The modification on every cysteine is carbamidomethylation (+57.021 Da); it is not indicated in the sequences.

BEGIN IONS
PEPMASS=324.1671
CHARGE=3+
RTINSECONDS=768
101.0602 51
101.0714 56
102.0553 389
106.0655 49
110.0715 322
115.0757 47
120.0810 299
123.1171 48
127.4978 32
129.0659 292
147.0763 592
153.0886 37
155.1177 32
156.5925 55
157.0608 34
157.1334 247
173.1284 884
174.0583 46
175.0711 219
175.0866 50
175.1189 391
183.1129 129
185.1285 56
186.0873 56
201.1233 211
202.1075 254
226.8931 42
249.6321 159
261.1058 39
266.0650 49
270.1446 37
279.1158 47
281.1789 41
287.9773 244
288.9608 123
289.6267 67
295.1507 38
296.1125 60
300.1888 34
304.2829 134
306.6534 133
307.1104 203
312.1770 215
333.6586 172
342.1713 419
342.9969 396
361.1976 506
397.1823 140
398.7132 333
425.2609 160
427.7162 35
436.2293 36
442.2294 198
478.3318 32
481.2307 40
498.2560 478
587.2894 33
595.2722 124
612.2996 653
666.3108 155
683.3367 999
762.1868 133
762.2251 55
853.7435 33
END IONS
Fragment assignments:
175.1189,y1
361.1976,y2
498.2560,y3
249.6321,y3^2+
612.2996,y4
306.6534,y4^2+
683.3367,y5
342.1713,y5^2+
398.7132,y6^2+
442.2294,y7^2+
175.0711,b2
481.2307,y3-NH3
595.2722,y4-NH3
666.3108,y5-NH3
333.6586,y5-NH3^2+
157.0608,b2-H2O
270.1446,b3-H2O
147.0763,a2
157.1334,internal-LA-CO
173.1284,internal-SL-CO
183.1129,internal-SL-H2O
185.1285,internal-LA
186.0873,internal-AN
201.1233,internal-SL
436.2293,internal-LANH
110.0715,immonium H
Proposed sequence: SSLANHWR
Estimated confidence: 99%
Modifications: none
Molecular formula: C42H63N15O12
Intensity explained: 65%
Bond coverage: 7 of 7
Protein match: Zinc finger protein 480 (ZNF480, Q8WV37)
Residues: 328-335
Neutral mass: 969.479 Da
Stretches of unproven order: none

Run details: The sample is from Homo sapiens. Sample details: strain: U2OS; material: cells; extract: SUMO-modified peptides enriched; method: Q Exactive HF, fractionated; fraction: fraction 5. The protease here was trypsin. The fragments were produced by HCD.